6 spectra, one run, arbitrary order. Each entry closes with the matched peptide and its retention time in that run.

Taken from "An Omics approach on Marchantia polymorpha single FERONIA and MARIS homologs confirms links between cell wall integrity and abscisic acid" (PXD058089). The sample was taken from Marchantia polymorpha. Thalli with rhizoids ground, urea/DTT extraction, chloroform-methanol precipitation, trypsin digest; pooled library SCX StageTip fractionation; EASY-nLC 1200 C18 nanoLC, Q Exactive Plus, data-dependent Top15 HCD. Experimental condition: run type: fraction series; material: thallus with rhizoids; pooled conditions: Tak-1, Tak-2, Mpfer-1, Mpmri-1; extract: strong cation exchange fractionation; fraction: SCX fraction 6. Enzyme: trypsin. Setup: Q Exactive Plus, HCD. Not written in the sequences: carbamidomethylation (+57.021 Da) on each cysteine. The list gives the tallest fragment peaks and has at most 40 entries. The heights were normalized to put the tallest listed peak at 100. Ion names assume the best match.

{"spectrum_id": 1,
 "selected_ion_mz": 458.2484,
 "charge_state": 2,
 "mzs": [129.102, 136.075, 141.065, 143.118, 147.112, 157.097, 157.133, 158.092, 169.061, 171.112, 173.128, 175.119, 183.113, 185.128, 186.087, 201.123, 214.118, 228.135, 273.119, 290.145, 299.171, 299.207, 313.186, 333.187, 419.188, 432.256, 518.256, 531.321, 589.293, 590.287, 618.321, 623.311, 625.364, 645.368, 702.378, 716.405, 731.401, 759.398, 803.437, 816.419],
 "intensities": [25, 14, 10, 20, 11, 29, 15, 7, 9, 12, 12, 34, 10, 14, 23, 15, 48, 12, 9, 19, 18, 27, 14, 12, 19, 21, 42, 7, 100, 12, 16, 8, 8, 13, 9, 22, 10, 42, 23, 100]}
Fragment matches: 175.119 (y_1 +R), 290.145 (y_2 +D), 419.188 (y_3 +E), 518.256 (y_4 +V), 589.293 (y_5 +A), 702.378 (y_6 +L), 759.398 (y_7 +G), 816.419 (y_8 +G), 157.097 (b_2 +VG), 214.118 (b_3 +G), 158.092 (y_1-NH3), 273.119 (y_2-NH3), 129.102 (a_2), 143.118 (int(GL-CO)), 157.133 (int(LA-CO)), 171.112 (int(GL)), 185.128 (int(LA)), 228.135 (int(GGL)), 299.171 (int(GGLA))
Interpretation: VGGLAVEDR 0.99
tR = 34.4 min

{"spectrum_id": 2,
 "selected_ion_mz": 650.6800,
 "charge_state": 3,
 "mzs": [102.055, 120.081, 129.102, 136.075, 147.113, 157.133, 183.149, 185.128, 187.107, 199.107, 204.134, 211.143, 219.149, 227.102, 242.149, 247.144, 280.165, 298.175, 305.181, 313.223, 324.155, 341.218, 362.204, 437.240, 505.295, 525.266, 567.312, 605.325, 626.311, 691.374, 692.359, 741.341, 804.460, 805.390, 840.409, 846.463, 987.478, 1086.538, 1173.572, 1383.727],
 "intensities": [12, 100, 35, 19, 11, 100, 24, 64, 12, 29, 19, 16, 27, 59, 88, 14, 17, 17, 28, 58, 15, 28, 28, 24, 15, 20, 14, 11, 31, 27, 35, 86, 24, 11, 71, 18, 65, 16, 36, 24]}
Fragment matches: 147.113 (y_1 +K), 204.134 (y_2 +G), 305.181 (y_3 +T), 362.204 (y_4 +G), 525.266 (y_5 +Y), 626.311 (y_6 +T), 741.341 (y_7 +D), 840.409 (y_8 +V), 987.478 (y_9 +F), 1086.538 (y_10 +V), 1173.572 (y_11 +S), 692.359 (y_13++ +PL), 185.128 (b_2 +AI), 242.149 (b_3 +G), 341.218 (b_4 +V), 567.312 (b_6 +PE), 129.102 (y_1-H2O), 187.107 (y_2-NH3), 846.463 (b_9-H2O), 157.133 (a_2), 313.223 (a_4), 183.149 (int(PL-CO)), 199.107 (int(PE-CO)), 211.143 (int(PL)), 219.149 (int(VF-CO)), 227.102 (int(PE)), 247.144 (int(VF)), 280.165 (int(PLS-H2O)), 298.175 (int(PLS)), 324.155 (int(PEP)), 437.240 (int(PEPL)), 102.055 (immonium E), 120.081 (immonium F), 136.075 (immonium Y)
Interpretation: AIGVPEPLSVFVDTYGTGK 0.99
tR = 95.4 min

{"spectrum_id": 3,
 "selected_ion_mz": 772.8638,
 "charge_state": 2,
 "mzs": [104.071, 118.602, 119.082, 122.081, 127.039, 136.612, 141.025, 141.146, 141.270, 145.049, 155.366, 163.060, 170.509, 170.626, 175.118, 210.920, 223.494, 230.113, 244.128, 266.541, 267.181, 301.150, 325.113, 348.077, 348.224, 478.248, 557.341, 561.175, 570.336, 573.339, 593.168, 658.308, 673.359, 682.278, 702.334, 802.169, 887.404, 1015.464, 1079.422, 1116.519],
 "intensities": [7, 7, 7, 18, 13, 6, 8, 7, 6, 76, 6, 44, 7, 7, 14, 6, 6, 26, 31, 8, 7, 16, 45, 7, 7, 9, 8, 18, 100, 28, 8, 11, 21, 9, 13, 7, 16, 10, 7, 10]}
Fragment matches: 244.128 (y_2 +PQ), 478.248 (y_4 +PH), 702.334 (y_6 +SH), 887.404 (y_8 +GQ), 1015.464 (y_9 +Q), 1116.519 (y_10 +T), 230.113 (b_2 +TQ), 301.150 (b_3 +A), 658.308 (b_6 +QTQ)
Interpretation: TQAQTQGQSHPHPQ 0.99
tR = 6.6 min

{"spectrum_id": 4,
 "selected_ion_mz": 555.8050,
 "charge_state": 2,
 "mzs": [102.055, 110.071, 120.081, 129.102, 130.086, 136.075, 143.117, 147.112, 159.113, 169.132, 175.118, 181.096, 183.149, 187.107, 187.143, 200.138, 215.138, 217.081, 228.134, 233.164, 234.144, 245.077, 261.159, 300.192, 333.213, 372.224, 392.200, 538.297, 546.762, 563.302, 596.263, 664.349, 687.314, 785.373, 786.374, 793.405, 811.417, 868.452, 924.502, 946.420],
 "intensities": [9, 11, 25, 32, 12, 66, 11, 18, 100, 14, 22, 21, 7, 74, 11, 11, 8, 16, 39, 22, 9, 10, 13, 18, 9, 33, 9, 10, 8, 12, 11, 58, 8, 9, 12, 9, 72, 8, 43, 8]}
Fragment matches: 147.112 (y_1 +K), 234.144 (y_2 +S), 333.213 (y_3 +V), 563.302 (y_5 +TE), 664.349 (y_6 +T), 811.417 (y_7 +F), 924.502 (y_8 +I), 187.107 (b_2 +SV), 300.192 (b_3 +I), 129.102 (y_1-H2O), 130.086 (y_1-NH3), 793.405 (y_7-H2O), 159.113 (a_2), 233.164 (int(IF-CO)), 261.159 (int(IF)), 102.055 (immonium E), 120.081 (immonium F)
Interpretation: SVIFTTEVSK 0.99
tR = 57.8 min

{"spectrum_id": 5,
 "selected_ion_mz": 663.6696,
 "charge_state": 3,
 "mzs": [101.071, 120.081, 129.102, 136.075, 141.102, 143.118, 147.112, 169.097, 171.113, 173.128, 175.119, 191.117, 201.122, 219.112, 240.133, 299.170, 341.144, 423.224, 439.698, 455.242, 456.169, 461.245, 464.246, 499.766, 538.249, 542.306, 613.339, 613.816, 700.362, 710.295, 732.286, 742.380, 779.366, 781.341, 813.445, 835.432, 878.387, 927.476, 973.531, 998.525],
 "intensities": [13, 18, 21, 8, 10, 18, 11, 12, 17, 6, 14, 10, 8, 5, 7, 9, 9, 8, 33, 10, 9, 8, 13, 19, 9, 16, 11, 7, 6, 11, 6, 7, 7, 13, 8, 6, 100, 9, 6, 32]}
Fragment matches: 147.112 (y_1 +K), 423.224 (y_3 +FE), 538.249 (y_4 +D), 710.295 (y_6 +GD), 781.341 (y_7 +A), 878.387 (y_8 +P), 439.698 (y_8++), 171.113 (b_2 +AV), 299.170 (b_3 +Q), 813.445 (b_8), 464.246 (b_9++ +N), 998.525 (b_10 +A), 499.766 (b_10++), 129.102 (y_1-H2O), 455.242 (b_9-H2O++), 143.118 (a_2), 141.102 (int(PA-CO)), 169.097 (int(PA)), 341.144 (int(PAGD)), 456.169 (int(PAGDD)), 101.071 (immonium Q), 120.081 (immonium F)
Interpretation: AVQKPTTSNAIPAGDDFEK 0.99
tR = 51.4 min

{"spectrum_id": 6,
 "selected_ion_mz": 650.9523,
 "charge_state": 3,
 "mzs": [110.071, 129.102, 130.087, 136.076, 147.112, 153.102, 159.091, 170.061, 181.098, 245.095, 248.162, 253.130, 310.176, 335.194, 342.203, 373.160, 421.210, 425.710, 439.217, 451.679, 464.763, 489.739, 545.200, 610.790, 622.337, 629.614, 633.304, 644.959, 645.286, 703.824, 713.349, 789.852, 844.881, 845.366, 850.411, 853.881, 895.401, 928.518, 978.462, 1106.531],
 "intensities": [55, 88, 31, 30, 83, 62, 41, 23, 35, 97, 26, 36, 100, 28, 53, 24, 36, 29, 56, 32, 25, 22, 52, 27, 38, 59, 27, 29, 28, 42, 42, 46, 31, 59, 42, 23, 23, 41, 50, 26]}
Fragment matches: 147.112 (y_1 +K), 248.162 (y_2 +T), 335.194 (y_3 +S), 713.349 (y_6 +TNY), 850.411 (y_7 +H), 425.710 (y_7++), 978.462 (y_9 +GA), 489.739 (y_9++), 1106.531 (y_11 +GA), 610.790 (y_12++ +N), 703.824 (y_13++ +W), 789.852 (y_15++ +GD), 853.881 (y_16++ +Q), 245.095 (b_2 +PM[Oxidation]), 373.160 (b_3 +Q), 545.200 (b_5 +GD), 129.102 (y_1-H2O), 130.087 (y_1-NH3), 844.881 (y_16-H2O++), 845.366 (y_16-NH3++), 181.098 (b_2-CH4SO), 644.959 (parent-H2O+++), 645.286 (parent-NH3+++), 110.071 (immonium H), 136.076 (immonium Y), 159.091 (immonium W)
Interpretation: PM[Oxidation]QGDWNGAGAHTNYSTK 0.95
tR = 34.9 min